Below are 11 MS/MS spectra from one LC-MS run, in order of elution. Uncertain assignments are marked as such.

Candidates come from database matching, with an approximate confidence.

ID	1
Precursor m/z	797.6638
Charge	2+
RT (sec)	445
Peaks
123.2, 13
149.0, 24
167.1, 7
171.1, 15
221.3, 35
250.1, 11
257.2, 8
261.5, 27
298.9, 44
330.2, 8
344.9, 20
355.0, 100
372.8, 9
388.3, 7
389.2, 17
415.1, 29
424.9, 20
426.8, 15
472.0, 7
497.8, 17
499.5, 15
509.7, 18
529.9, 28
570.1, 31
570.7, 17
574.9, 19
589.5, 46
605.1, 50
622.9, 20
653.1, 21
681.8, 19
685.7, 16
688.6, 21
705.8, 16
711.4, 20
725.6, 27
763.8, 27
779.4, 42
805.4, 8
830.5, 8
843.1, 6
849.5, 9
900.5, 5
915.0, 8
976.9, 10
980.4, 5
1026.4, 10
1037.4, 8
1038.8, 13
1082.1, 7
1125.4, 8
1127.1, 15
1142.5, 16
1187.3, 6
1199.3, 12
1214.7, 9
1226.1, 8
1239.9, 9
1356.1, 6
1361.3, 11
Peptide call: no reliable match
Neutral mass: 1593.313 Da

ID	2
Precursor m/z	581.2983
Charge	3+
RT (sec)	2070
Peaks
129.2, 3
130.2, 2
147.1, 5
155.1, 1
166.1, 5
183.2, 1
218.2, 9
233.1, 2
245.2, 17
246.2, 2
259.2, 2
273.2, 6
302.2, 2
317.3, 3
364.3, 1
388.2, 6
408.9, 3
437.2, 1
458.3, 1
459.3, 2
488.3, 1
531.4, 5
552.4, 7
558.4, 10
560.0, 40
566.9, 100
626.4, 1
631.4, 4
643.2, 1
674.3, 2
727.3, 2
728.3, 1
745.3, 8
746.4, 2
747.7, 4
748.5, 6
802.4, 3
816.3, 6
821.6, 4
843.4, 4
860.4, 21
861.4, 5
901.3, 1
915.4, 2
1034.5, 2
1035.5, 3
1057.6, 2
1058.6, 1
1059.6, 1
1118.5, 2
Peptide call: AERTESLKM[Oxidation]AEAYVK 90%
Explained intensity: 36%
Bond coverage: 2 of 14
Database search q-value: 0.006
Neutral mass: 1740.873 Da
Stretches of unproven order: A1-A10, E11-V14
Ion assignments:
566.9	b10++
558.4	b10-H2O++
147.1	y1
129.2	y1-H2O

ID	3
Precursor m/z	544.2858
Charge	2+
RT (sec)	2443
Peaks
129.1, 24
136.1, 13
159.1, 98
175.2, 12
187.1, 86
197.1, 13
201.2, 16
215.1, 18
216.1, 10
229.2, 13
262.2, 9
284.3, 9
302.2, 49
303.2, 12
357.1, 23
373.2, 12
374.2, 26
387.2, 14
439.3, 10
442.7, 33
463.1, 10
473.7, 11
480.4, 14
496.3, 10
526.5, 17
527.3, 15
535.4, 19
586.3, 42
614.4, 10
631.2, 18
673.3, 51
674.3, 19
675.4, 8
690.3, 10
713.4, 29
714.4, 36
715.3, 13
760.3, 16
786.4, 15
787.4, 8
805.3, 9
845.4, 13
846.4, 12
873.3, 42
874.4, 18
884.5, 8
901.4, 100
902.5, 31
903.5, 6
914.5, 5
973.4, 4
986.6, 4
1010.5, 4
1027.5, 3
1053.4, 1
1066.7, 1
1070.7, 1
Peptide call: SVDISPVQDK 85%
Explained intensity: 52%
Bond coverage: 5 of 9
Neutral mass: 1086.557 Da
Stretches of unproven order: S1-V2, P6-Q8, D9-K10
Ion assignments:
901.4	y8
159.1	a2
187.1	b2
673.3	y6
302.2	b3
586.3	y5
902.5	y8 isotope
129.1	y1-H2O
674.3	y6 isotope
535.4	parent-H2O++
786.4	y7
387.2	a4
373.2	y3-NH3
262.2	y2
787.4	y7 isotope
884.5	y8-NH3

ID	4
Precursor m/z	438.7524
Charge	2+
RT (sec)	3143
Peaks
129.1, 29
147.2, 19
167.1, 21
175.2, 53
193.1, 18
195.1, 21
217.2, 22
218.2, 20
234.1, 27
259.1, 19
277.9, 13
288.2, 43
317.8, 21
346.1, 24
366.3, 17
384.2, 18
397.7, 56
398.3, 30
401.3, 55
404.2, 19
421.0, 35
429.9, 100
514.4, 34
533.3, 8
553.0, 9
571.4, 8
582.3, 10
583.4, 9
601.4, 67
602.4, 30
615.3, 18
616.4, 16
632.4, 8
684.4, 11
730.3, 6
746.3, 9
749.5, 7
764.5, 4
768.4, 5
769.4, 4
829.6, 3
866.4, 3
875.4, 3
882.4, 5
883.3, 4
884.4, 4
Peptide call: QM[Oxidation]SLLLR 95%
Explained intensity: 47%
Bond coverage: 5 of 6
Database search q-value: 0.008
Neutral mass: 875.490 Da
Stretches of unproven order: Q1-M2
Ion assignments:
429.9	parent-H2O++
601.4	y5
401.3	y3
175.2	y1
288.2	y2
514.4	y4
602.4	y5 isotope
346.1	b3-NH3
259.1	b2-NH3
684.4	b6-H2O
571.4	b5-H2O
730.3	y6-H2O

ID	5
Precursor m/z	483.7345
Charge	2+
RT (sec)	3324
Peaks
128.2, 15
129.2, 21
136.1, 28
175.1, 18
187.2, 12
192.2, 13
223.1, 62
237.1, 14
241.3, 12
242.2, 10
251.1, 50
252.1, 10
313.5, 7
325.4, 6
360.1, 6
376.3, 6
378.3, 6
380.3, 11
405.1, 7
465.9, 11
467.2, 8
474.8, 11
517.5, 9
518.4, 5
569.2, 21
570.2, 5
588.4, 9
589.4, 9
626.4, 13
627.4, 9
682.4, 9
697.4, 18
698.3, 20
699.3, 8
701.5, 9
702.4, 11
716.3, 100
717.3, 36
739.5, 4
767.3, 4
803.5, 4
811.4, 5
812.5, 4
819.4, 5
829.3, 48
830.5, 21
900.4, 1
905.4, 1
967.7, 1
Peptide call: HLFFSC[Carbamidomethyl]R 85%
Explained intensity: 56%
Bond coverage: 4 of 6
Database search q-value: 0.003
Neutral mass: 965.454 Da
Stretches of unproven order: F4-C6
Ion assignments:
716.3	y5
223.1	a2
251.1	b2
829.3	y6
717.3	y5 isotope
830.5	y6 isotope
569.2	y4
698.3	y5-H2O
175.1	y1
380.3	b3-H2O
474.8	parent-H2O++
405.1	y3-NH3
570.2	y4 isotope
811.4	y6-H2O

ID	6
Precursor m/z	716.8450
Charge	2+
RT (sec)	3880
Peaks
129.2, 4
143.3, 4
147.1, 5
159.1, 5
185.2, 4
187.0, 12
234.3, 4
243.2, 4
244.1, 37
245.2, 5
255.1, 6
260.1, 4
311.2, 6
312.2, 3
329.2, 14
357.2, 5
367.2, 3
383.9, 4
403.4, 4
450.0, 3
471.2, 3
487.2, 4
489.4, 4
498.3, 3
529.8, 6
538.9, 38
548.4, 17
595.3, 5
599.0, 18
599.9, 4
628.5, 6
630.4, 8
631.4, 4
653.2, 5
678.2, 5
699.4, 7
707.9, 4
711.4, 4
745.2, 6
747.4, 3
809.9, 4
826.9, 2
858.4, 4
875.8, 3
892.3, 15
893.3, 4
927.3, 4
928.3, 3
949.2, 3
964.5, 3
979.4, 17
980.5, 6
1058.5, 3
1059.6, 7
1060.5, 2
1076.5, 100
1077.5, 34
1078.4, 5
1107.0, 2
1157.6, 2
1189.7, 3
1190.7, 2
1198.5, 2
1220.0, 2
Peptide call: GEGLPSFDNNNIR 99%
Explained intensity: 62%
Bond coverage: 6 of 12
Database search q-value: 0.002
Neutral mass: 1431.675 Da
Stretches of unproven order: G1-E2, F7-D8, N9-R13
Ion assignments:
1076.5	y9
538.9	y9++
244.1	b3
1077.5	y9 isotope
979.4	y8
892.3	y7
329.2	a4
187.0	b2
630.4	y5
1059.6	y9-NH3
980.5	y8 isotope
159.1	a2
595.3	y10++
357.2	b4
707.9	parent-H2O++
631.4	y5 isotope
893.3	y7 isotope
498.3	y4-H2O
1058.5	y9-H2O
1060.5	y9-NH3 isotope

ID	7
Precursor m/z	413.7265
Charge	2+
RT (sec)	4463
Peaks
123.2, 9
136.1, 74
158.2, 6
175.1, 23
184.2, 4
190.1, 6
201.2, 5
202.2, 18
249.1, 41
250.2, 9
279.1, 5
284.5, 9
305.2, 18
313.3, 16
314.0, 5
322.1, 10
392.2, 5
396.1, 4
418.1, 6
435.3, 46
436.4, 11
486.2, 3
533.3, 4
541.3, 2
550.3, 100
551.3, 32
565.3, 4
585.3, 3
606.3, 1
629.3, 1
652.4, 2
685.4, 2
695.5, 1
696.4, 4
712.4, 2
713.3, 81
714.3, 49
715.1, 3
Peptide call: unassigned
Neutral mass: 825.438 Da

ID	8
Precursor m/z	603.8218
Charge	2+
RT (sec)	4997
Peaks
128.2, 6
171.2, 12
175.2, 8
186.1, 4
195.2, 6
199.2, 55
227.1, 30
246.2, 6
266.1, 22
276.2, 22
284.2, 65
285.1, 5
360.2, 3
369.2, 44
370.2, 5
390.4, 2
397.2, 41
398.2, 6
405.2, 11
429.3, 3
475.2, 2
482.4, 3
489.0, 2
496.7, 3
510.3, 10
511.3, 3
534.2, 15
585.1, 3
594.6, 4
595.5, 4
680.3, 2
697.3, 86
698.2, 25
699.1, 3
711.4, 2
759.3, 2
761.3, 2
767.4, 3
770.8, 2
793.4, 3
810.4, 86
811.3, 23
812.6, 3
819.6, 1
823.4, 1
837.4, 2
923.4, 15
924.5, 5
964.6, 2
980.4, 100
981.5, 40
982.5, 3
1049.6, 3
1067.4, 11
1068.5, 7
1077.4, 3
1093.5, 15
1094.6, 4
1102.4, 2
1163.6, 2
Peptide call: no peptide assigned
Neutral mass: 1205.629 Da

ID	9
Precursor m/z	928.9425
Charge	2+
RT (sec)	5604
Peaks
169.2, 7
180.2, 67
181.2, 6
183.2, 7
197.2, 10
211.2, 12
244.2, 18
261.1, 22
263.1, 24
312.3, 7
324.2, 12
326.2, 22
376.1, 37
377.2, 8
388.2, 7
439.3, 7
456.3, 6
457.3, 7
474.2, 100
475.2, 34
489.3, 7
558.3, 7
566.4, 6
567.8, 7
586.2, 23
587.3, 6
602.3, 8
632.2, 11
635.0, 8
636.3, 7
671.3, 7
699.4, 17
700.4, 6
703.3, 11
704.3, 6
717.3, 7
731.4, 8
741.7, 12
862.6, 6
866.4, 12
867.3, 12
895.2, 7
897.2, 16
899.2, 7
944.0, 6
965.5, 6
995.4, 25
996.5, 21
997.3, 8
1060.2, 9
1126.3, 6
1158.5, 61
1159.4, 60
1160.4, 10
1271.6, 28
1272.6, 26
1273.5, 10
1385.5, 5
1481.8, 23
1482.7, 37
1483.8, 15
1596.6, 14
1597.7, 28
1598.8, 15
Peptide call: none found
Neutral mass: 1855.870 Da

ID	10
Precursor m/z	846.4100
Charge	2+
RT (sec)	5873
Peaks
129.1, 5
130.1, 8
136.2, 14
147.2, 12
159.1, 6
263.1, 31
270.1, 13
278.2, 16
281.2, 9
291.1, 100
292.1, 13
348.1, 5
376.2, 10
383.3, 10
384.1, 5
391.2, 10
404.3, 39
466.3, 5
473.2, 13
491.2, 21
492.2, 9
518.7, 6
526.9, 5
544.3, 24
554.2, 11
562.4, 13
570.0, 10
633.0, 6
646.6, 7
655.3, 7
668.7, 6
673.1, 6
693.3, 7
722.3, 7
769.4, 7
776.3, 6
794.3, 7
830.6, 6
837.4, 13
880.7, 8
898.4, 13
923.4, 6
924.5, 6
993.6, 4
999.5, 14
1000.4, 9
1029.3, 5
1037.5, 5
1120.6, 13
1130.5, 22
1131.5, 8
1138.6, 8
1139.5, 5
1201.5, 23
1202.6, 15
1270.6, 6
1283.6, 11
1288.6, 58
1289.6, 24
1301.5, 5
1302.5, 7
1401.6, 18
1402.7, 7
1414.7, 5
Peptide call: GLDHNMPTYTASLGSK 45%
Neutral mass: 1690.805 Da
Ion assignments:
291.1	y3
1288.6	b12
404.3	y4
544.3	y6-H2O
1289.6	b12 isotope
1201.5	b11
1130.5	b10
491.2	y5
1401.6	b13
1202.6	b11 isotope
136.2	Y immonium
473.2	y5-H2O
562.4	y6
837.4	parent-H2O++
147.2	y1
492.2	y5 isotope
1131.5	b10 isotope
130.1	y1-NH3
1138.6	y11-NH3
1402.7	b13 isotope
1270.6	b12-H2O
1029.3	b9
1139.5	y11-NH3 isotope
129.1	y1-H2O

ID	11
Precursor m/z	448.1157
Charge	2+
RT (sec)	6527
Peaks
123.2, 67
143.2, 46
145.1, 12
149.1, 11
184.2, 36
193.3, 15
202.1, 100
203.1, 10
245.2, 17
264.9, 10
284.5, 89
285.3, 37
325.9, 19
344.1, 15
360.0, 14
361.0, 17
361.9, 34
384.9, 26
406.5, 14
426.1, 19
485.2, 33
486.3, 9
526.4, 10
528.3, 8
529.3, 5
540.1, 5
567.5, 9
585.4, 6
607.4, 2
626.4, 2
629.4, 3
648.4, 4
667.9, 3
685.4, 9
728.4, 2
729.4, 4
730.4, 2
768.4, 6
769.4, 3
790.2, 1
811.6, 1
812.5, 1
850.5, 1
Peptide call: not identified
Neutral mass: 894.217 Da

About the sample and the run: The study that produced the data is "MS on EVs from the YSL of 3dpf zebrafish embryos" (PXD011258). The sample under study is from Danio rerio. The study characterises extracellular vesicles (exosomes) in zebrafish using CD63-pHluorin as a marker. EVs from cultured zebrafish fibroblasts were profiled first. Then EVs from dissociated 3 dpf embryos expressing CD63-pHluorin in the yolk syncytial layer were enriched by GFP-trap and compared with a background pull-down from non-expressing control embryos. The sample: material: extracellular vesicles. Cleavage enzyme: trypsin. Precursors were fragmented using HCD; instrument: LTQ Orbitrap. Fragments were measured at unit resolution, so match them within 0.5 m/z.